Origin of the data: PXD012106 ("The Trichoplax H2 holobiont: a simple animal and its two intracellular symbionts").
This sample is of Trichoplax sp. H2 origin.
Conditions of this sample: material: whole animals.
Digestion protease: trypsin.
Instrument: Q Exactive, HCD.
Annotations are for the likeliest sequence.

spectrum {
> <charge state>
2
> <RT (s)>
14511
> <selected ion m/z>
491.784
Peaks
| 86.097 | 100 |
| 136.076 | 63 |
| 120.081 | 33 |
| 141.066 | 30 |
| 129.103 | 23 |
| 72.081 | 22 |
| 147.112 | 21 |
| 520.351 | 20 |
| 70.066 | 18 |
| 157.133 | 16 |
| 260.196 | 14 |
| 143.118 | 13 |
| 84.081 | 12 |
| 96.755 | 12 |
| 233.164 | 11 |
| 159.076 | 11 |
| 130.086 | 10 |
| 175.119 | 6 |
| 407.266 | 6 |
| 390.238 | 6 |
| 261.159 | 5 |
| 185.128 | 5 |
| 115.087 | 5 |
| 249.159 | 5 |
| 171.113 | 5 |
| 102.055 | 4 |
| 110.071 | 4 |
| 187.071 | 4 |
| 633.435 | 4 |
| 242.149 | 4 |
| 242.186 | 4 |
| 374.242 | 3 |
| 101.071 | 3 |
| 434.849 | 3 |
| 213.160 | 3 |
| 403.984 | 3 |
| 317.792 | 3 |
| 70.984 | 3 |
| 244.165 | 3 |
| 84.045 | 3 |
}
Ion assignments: 147.112 (y1), 260.196 (y2), 407.266 (y3), 520.351 (y4), 633.435 (y5), 187.071 (b2), 129.103 (y1-18), 130.086 (y1-17), 242.186 (y2-18), 390.238 (y3-17), 159.076 (a2), 233.164 (int. IF-28), 261.159 (int. IF), 374.242 (int. LIF), 84.081 (immonium K-17), 86.097 (immonium L/I), 120.081 (immonium F), 136.076 (immonium Y)
First choice: ADYLIFIK, 0.99
PTMs: none
Elemental formula: C49H75N9O12
Monoisotopic mass: 981.5535 Da
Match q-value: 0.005
Protein match: Lipoxygenase domain-containing protein (TRIADDRAFT_50085, B3RT70)
Location: 3-10
Observed mass: 981.553 Da